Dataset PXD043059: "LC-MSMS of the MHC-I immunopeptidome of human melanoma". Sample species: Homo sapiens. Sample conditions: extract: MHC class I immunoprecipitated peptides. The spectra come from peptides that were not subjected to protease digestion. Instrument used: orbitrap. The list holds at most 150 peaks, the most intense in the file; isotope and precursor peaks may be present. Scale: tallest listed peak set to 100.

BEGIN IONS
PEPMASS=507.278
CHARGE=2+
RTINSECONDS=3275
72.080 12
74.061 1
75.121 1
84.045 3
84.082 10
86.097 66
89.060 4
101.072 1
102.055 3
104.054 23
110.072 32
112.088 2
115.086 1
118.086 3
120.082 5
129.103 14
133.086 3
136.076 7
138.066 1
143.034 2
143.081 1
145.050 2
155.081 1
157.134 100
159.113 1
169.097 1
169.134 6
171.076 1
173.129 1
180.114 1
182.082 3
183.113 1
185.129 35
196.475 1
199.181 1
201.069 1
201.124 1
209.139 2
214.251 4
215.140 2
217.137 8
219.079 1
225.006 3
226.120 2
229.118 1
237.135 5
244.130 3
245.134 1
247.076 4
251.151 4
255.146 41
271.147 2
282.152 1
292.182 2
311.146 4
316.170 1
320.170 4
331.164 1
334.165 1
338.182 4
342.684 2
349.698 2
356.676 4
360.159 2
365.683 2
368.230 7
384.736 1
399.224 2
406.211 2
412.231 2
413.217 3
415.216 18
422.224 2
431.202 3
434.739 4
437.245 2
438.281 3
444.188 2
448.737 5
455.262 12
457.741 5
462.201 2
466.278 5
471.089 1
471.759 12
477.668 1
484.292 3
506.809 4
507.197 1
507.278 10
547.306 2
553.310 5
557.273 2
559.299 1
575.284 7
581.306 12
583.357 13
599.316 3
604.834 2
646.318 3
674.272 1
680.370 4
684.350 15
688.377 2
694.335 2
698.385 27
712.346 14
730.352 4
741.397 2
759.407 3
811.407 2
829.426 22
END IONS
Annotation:
72.080,immonium V
84.082,immonium K-NH3
86.097,immonium L/I
104.054,immonium M
110.072,immonium H
118.086,y1
157.134,a2
173.129,SL-CO internal
183.113,SL-H2O internal
185.129,b2
201.124,SL internal
217.137,LM-CO internal
219.079,MD-CO internal
237.135,y2-H2O
244.130,DK internal
245.134,LM internal
247.076,MD internal
251.151,LH internal
255.146,y2
271.147,b5-H2O^2
292.182,y5^2
316.170,b3
320.170,SLH-H2O internal
331.164,DKS internal
338.182,SLH internal
349.698,y6^2
360.159,LMD internal
368.230,y3
406.211,y7-H2O^2
415.216,y7^2
431.202,b4
448.737,b8^2
455.262,y4
462.201,MDKS internal
466.278,KSLH internal
471.759,y8^2
507.278,parent^2
583.357,y5
646.318,b6
680.370,y6-H2O
698.385,y6
741.397,b7-H2O
759.407,b7
811.407,y7-H2O
829.426,y7
Peptide candidates: {"ALMDKSLHV": "almost certain"}
PTMs: none
Matched intensity: 72%
From protein: Melanoma antigen recognized by T-cells 1 (MLANA, Q16655)
Location: 56-64
Observed mass: 1012.541 Da